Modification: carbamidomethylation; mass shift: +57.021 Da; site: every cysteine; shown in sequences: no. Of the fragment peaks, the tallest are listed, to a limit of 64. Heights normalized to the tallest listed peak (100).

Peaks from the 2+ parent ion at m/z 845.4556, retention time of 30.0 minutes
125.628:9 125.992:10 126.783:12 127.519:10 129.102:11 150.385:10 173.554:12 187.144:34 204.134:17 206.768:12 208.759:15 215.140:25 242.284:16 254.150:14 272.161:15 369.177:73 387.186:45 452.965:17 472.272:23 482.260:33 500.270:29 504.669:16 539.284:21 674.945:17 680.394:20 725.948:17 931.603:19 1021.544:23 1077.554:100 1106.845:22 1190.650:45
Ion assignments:
m/z 129.102: y1-H2O
m/z 187.144: int. TL-CO
m/z 204.134: y2
m/z 215.140: int. TL
m/z 254.150: int. GTL-H2O
m/z 272.161: int. GTL
m/z 369.177: b4-H2O
m/z 387.186: b4
m/z 472.272: a5
m/z 482.260: b5-H2O
m/z 500.270: b5
m/z 539.284: y10++
m/z 680.394: y6
m/z 1077.554: y10
m/z 1190.650: y11
Peptide call: IDGTLIGPQDYSLLGK
Estimated probability: 0.90
Alternatives: none close
Mods: none
Elemental formula: C76H124N18O25
Theoretical neutral mass: 1688.8985 Da
Precursor mass error: -1.1 ppm
Intensity explained: 68%
Backbone bonds with an ion: 5 of 15
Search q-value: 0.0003
Neutral mass: 1688.897 Da

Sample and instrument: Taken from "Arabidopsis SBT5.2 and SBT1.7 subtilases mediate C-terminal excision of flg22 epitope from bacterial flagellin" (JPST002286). Sample details: organism: Arabidopsis thaliana; strain: Columbia; material: native 2D gel piece of submerged culture medium; genotype: wild type; medium: B5 liquid medium with 1% sucrose; extract: in-gel Lys-C/trypsin digest. Cleavage enzyme: trypsin. Spectra from Q Exactive, fragmentation method HCD.